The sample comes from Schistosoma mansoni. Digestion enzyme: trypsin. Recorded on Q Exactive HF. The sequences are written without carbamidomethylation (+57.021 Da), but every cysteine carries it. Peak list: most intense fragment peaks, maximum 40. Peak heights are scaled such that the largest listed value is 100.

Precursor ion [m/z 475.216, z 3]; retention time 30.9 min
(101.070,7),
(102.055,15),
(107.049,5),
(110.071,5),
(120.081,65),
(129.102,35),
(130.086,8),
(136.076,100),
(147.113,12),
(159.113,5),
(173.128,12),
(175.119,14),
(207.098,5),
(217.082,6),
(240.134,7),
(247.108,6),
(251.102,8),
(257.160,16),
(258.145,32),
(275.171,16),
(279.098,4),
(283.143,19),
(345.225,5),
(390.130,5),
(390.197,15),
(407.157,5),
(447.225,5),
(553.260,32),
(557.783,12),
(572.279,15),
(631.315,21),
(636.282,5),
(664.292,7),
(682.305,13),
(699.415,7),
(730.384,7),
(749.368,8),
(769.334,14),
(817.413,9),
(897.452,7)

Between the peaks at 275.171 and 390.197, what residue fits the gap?
gap=115.026; residue=aspartate (D); residue mass=115.027

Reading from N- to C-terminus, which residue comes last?
It is lysine (K).

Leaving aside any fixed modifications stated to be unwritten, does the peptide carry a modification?
No modification to report.

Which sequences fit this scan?
FKDYTSEYDQK - near certain, 99%

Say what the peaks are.
147.113 is y1, 275.171 is y2, 390.197 is y3, 553.260 is y4, 682.305 is y5, 769.334 is y6, 129.102 is y1-H2O, 130.086 is y1-NH3, 257.160 is y2-H2O, 258.145 is y2-NH3, 664.292 is y5-H2O, 217.082 is int(SE), 251.102 is int(DY-CO), 279.098 is int(DY), 407.157 is int(YDQ), 101.070 is imm(Q), 102.055 is imm(E), 120.081 is imm(F), 136.076 is imm(Y)